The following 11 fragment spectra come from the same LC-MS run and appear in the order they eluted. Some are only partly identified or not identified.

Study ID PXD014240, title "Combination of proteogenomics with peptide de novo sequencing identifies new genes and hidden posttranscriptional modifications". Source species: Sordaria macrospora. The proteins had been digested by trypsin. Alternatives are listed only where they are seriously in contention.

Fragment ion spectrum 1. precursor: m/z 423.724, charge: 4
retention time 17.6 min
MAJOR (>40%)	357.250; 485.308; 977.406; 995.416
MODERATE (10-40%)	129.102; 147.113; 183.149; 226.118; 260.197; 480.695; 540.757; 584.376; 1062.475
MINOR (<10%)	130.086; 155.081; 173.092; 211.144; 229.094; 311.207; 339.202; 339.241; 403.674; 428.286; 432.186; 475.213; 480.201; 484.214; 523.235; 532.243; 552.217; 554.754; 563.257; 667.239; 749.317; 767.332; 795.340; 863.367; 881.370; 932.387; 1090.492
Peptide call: EAKDHGEGGNIVGAPLK
Conf.: near certain, 99%
Lower-ranked matches: nothing close
Formula: C72H118N22O25 | Monoisotopic mass: 1690.8638 Da | Matched intensity: 86%
What each peak is:
y1: 147.113
y2: 260.197
y3: 357.250
y4: 428.286
y5: 485.308
y6: 584.376
b7: 767.332
b9: 881.370
b10: 995.416
b11++: 554.754
y1-H2O: 129.102
y1-NH3: 130.086
y3-H2O: 339.241
b5-H2O: 563.257
b7-H2O: 749.317
b8-H2O++: 403.674
b9-H2O: 863.367
b9-H2O++: 432.186
b10-H2O: 977.406
b11-H2O: 1090.492
a2: 173.092
internal PL-CO: 183.149
internal PL: 211.144
internal GAP: 226.118
internal GGN: 229.094
internal GAPL: 339.202

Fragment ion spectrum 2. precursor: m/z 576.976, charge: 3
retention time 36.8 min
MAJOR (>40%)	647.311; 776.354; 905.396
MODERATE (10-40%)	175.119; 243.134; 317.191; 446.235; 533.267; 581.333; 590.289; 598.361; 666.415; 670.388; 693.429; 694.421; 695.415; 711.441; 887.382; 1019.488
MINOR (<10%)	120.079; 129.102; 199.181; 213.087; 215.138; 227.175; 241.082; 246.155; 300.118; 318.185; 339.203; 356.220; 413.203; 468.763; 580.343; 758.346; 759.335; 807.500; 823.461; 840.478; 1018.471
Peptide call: QKVEIILEEGGSEAAR
Conf.: near certain, 99%
Lower-ranked matches: nothing close
Formula: C73H125N21O27 | Monoisotopic mass: 1727.9054 Da | Matched intensity: 79% | Protein: Maintenance of telomere capping protein 1 (SMACR_00555, A0A8S9A306) | Protein positions: 568-583
What each peak is:
y1: 175.119
y2: 246.155
y3: 317.191
y4: 446.235
y5: 533.267
y6: 590.289
y7: 647.311
y8: 776.354
y9: 905.396
y10: 1018.471
b5: 598.361
b6: 711.441
b6++: 356.220
y8-H2O: 758.346
y9-H2O: 887.382
b2-H2O++: 120.079
b3-NH3: 339.203
b5-H2O: 580.343
b5-NH3: 581.333
b6-H2O: 693.429
b7-NH3: 807.500
internal II-CO: 199.181
internal EI-CO: 215.138
internal II: 227.175
internal EI: 243.134

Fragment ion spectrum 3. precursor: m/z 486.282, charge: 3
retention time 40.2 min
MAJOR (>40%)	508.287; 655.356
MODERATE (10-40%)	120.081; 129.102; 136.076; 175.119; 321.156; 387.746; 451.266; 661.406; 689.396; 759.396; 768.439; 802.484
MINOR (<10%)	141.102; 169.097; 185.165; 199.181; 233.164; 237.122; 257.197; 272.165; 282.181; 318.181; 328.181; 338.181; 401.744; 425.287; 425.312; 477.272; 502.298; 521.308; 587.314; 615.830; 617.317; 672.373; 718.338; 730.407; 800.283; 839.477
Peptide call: KKTYPALFGLYR
Conf.: near certain, 99%
Lower-ranked matches: nothing close
Formula: C71H109N17O16 | Monoisotopic mass: 1455.8238 Da | Matched intensity: 77% | Protein: Glucose-6-phosphate 1-dehydrogenase (SMACR_04606, A0A8S8ZYY3) | Protein positions: 30-41
What each peak is:
y1: 175.119
y2: 338.181
y3: 451.266
y4: 508.287
y5: 655.356
y5++: 328.181
y6: 768.439
y7: 839.477
b2: 257.197
b2++: 129.102
b4: 521.308
b6: 689.396
b7: 802.484
b7++: 401.744
y2-NH3: 321.156
b6-NH3: 672.373
a6: 661.406
internal PA-CO: 141.102
internal PA: 169.097
internal PAL: 282.181
internal LFG: 318.181
Imm-F: 120.081
Imm-Y: 136.076

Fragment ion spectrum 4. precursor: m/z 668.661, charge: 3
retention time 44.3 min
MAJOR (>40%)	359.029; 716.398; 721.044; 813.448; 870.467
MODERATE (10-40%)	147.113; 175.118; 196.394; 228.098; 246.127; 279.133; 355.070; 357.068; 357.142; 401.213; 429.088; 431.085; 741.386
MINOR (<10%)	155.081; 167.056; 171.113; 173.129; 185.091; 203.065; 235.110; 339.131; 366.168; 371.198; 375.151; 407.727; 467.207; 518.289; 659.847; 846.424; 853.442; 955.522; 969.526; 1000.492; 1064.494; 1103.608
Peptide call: GSTEIGNMGSTVGPPTSNGIK
Conf.: very likely, 90%
Lower-ranked matches: nothing close
Formula: C82H138N24O32S | Monoisotopic mass: 2002.9630 Da | Matched intensity: 46% | Protein: cutinase (SMACR_04107, A0A8S8ZK85) | Protein positions: 56-76
What each peak is:
y1: 147.113
y5: 518.289
y7: 716.398
y8: 813.448
y9: 870.467
y10: 969.526
b4: 375.151
y9-NH3: 853.442
b3-H2O: 228.098
b4-H2O: 357.142
internal GP: 155.081
internal IG: 171.113

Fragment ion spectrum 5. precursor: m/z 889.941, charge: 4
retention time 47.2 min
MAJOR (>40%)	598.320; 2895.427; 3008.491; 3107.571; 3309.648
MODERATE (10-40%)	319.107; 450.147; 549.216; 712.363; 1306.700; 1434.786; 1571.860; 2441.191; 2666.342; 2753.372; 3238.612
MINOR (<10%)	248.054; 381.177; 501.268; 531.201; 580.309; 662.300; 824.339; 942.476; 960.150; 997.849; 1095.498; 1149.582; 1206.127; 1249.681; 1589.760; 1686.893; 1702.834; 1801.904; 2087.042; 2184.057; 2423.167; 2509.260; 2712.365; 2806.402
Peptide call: SC[Carbamidomethyl]AMVLAASPKPQEGVEDDHKGPVELVNPPADAK
Conf.: near certain, 99%
Lower-ranked matches: nothing close
Formula: C152H246N42O52S2 | Monoisotopic mass: 3555.7338 Da | Matched intensity: 75% | Protein: tRNA-binding domain-containing protein (SMACR_01042, A0A8S8ZTN3) | Protein positions: 302-335
What each peak is:
y5: 501.268
y6: 598.320
y7: 712.363
y12: 1249.681
y13: 1306.700
y14: 1434.786
y15: 1571.860
y16: 1686.893
y17: 1801.904
y20: 2087.042
y23: 2441.191
y25: 2666.342
y26: 2753.372
y28: 2895.427
y30: 3107.571
y31: 3238.612
y32: 3309.648
b3: 319.107
b4: 450.147
b5: 549.216
b6: 662.300
y6-H2O: 580.309
y23-H2O: 2423.167
y27-H2O: 2806.402
b5-H2O: 531.201
internal PPAD: 381.177

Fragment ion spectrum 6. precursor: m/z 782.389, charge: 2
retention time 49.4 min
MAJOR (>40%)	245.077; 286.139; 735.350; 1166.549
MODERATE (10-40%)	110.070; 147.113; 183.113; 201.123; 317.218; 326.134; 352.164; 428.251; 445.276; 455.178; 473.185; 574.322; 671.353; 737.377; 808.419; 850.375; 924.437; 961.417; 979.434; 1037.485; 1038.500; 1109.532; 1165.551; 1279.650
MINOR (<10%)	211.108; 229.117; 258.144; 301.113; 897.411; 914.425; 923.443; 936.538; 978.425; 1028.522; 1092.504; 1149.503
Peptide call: GDLLGANDAYEQGLK
Conf.: near certain, 99%
Lower-ranked matches: nothing close
Formula: C67H106N18O25 | Monoisotopic mass: 1562.7577 Da | Matched intensity: 32% | Protein: STI1 domain-containing protein (SMACR_01394, A0A8S8ZUE7) | Protein positions: 86-100
What each peak is:
y1: 147.113
y3: 317.218
y4: 445.276
y5: 574.322
y6: 737.377
y7: 808.419
y8: 923.443
y9: 1037.485
y11: 1165.551
b3: 286.139
y4-NH3: 428.251
a3: 258.144
internal AND: 301.113

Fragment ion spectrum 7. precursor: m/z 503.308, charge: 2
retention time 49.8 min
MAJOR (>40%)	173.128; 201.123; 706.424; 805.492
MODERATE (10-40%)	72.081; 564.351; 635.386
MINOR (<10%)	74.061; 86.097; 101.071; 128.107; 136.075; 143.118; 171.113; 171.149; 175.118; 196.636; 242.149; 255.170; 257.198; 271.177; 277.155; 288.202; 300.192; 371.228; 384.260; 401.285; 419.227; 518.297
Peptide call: TVVAAYLIR
Conf.: near certain, 99%
Lower-ranked matches: nothing close
Formula: C47H80N12O12 | Monoisotopic mass: 1004.6019 Da | Matched intensity: 96% | Protein: Beta-mannosidase B (SMACR_01576, A0A8S8ZWR7) | Protein positions: 753-761
What each peak is:
y1: 175.118
y2: 288.202
y3: 401.285
y4: 564.351
y5: 635.386
y6: 706.424
y7: 805.492
b2: 201.123
b3: 300.192
b4: 371.228
y2-NH3: 271.177
y3-NH3: 384.260
a1: 74.061
a2: 173.128
internal VA-CO: 143.118
internal VA: 171.113
internal VAA: 242.149
internal YL: 277.155
internal AAYL: 419.227
Imm-V: 72.081
Imm-L/I: 86.097
Imm-Y: 136.075

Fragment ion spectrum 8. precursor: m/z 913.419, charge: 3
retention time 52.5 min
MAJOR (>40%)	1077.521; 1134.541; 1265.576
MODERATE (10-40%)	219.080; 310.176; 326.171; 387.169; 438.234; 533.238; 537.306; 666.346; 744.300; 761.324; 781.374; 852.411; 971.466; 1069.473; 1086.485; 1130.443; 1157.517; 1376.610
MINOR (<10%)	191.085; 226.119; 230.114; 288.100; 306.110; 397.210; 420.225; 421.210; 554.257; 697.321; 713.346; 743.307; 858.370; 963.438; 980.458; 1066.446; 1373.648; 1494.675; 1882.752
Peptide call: M[Oxidation]ASVQGGNPLDASTQMGPQADEVQYK
Conf.: near certain, 99%
Lower-ranked matches: nothing close
Formula: C113H180N32O43S2 | Monoisotopic mass: 2737.2323 Da | Matched intensity: 93% | Protein: aldehyde dehydrogenase (NAD(+)) (SMACR_03900, A0A8S8ZNS5) | Protein positions: 315-340
What each peak is:
y2: 310.176
y3: 438.234
y4: 537.306
y5: 666.346
y6: 781.374
y7: 852.411
y8: 980.458
y9: 1077.521
y10: 1134.541
y11: 1265.576
y12++: 697.321
y13: 1494.675
b2: 219.080
b3: 306.110
b5: 533.238
b8: 761.324
b9: 858.370
b10: 971.466
b11: 1086.485
b12: 1157.517
y3-H2O: 420.225
y3-NH3: 421.210
y8-NH3: 963.438
y12-NH3: 1376.610
b3-H2O: 288.100
b4-H2O: 387.169
b8-H2O: 743.307
b8-NH3: 744.300
b11-NH3: 1069.473
a2: 191.085
internal PQ: 226.119
internal TQ: 230.114
internal PLD: 326.171
internal PLDA: 397.210

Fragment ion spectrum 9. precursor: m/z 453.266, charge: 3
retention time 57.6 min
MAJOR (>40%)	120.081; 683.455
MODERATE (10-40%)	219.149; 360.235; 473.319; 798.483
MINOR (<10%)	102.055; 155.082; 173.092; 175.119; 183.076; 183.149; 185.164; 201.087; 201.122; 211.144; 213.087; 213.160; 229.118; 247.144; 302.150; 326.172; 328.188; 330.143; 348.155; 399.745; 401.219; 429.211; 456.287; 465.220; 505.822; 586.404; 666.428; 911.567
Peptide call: EAFVIDPLIGKR
Conf.: near certain, 99%
Lower-ranked matches: nothing close
Formula: C63H104N16O17 | Monoisotopic mass: 1356.7765 Da | Matched intensity: 96% | Protein: T-complex protein 1 subunit epsilon (SMACR_06155, A0A8S8ZFU0) | Protein positions: 510-521
What each peak is:
y1: 175.119
y3: 360.235
y4: 473.319
y5: 586.404
y6: 683.455
y7: 798.483
y7++: 399.745
y8: 911.567
y8++: 456.287
y9++: 505.822
b2: 201.087
b3: 348.155
y6-NH3: 666.428
b2-H2O: 183.076
b3-H2O: 330.143
b4-H2O: 429.211
a1: 102.055
a2: 173.092
internal PL-CO: 183.149
internal VI-CO: 185.164
internal ID-CO: 201.122
internal PL: 211.144
internal DP: 213.087
internal VI: 213.160
internal FV-CO: 219.149
internal ID: 229.118
internal FV: 247.144
internal IDP: 326.172
internal VID: 328.188
Imm-F: 120.081

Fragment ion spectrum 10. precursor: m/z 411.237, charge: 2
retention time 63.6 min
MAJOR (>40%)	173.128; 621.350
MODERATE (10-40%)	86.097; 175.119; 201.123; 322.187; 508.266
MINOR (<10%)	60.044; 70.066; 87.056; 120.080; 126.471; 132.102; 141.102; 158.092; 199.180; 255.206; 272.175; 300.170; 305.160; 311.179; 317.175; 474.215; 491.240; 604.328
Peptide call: SLLHSHK
Conf.: long shot, 35%
Lower-ranked matches: another sequence or form (likely, 65%)
What each peak is:
y4: 508.266
y5: 621.350
y5++: 311.179
b2: 201.123
y4-NH3: 491.240
y5-NH3: 604.328
a1: 60.044
a2: 173.128
Imm-L/I: 86.097

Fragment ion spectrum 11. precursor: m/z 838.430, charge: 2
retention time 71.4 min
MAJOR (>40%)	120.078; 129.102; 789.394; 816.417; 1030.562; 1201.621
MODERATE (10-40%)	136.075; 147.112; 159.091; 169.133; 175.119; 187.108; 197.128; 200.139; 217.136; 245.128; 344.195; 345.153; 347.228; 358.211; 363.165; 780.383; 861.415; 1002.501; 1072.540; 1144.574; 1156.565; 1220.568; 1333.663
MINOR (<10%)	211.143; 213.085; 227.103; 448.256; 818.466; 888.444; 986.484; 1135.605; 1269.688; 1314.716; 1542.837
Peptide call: VPFIM[Oxidation]ANAPEGWSLK
Conf.: near certain, 99%
Lower-ranked matches: nothing close
Formula: C78H118N18O21S | Monoisotopic mass: 1674.8440 Da | Matched intensity: 34% | Protein: 2,3-bisphosphoglycerate-independent phosphoglycerate mutase (SMACR_03693, A0A8S9A4J1) | Protein positions: 471-485
What each peak is:
y1: 147.112
y3: 347.228
y7: 816.417
y10: 1072.540
b2: 197.128
b3: 344.195
b7: 789.394
y1-H2O: 129.102
y14-NH3++: 780.383
a2: 169.133
internal PFI: 358.211
Imm-W: 159.091